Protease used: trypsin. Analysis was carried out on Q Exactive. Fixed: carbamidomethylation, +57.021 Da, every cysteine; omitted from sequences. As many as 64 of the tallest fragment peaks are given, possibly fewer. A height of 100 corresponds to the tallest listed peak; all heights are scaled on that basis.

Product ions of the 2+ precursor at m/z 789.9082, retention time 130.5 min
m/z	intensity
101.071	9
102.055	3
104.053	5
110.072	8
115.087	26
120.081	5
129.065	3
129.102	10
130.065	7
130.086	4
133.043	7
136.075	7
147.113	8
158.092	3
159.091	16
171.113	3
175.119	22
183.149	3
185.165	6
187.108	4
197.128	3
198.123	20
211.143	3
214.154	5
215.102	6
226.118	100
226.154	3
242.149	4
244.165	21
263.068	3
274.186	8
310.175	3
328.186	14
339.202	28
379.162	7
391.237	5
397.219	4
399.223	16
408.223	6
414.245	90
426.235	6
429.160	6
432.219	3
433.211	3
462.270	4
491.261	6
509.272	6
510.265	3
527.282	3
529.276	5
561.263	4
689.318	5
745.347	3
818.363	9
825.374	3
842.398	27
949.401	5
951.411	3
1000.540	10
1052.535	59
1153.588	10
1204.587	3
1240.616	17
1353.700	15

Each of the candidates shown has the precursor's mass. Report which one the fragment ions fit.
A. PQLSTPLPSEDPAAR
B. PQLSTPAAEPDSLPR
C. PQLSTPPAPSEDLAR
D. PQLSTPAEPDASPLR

Answer: A
Compare the matched b and y ions: 13 for A, 9 for B, 9 for C and 9 for D.

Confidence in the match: 0.99
Peak labels: 101.071 = imm. Q | 102.055 = imm. E | 158.092 = y(1)-NH3 | 175.119 = y(1) | 183.149 = PL-CO internal | 198.123 = a(2) | 211.143 = PL internal | 214.154 = QL-CO internal | 226.118 = b(2) | 242.149 = QL internal | 339.202 = b(3) | 397.219 = y(4)-NH3 | 399.223 = LSTP internal | 408.223 = b(4)-H2O | 414.245 = y(4) | 426.235 = b(4) | 429.160 = PSED internal | 509.272 = b(5)-H2O | 527.282 = b(5) | 529.276 = y(5) | 745.347 = y(7) | 825.374 = y(8)-NH3 | 842.398 = y(8) | 1052.535 = y(10) | 1153.588 = y(11) | 1240.616 = y(12) | 1353.700 = y(13)